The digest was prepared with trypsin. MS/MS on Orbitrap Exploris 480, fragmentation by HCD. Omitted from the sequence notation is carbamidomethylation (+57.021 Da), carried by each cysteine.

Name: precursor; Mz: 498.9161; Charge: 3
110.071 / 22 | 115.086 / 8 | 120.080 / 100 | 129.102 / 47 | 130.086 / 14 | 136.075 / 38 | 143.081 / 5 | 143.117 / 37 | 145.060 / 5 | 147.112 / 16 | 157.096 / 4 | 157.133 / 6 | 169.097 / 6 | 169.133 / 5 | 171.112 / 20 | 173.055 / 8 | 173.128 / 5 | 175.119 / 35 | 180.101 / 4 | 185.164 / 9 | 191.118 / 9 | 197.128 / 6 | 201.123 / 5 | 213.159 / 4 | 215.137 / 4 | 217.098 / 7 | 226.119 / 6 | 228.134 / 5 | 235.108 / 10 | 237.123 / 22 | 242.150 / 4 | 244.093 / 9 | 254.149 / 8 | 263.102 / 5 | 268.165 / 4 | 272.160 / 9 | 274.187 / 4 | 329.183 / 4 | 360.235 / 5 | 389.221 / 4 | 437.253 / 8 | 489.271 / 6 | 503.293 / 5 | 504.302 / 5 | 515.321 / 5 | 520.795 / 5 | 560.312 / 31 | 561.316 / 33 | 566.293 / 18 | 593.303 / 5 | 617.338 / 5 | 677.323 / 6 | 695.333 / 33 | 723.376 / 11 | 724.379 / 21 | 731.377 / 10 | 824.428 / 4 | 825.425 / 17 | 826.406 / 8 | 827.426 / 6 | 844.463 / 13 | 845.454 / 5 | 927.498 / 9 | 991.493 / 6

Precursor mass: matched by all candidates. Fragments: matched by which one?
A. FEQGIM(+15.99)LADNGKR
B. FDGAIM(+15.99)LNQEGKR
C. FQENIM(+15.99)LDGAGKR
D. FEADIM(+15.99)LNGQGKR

Answer: B

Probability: 99%
Fragment assignments:
120.080: F immonium
175.119: y1+
235.108: a2+
242.150: int(GAI)
244.093: int(DGA)
263.102: b2+
360.235: y3+
489.271: y4+
617.338: y5+
731.377: y6+
827.426: y7-NH3+
844.463: y7+
927.498: y8-CH4SO+
991.493: y8+
Apparently also in the isolation window: GLTYGGSLAR (2+, m/z 497.77): b2+ 171.112, b3+ 272.160, y5+ 503.293, y6+ 560.312, y7+ 723.376, y8+ 824.428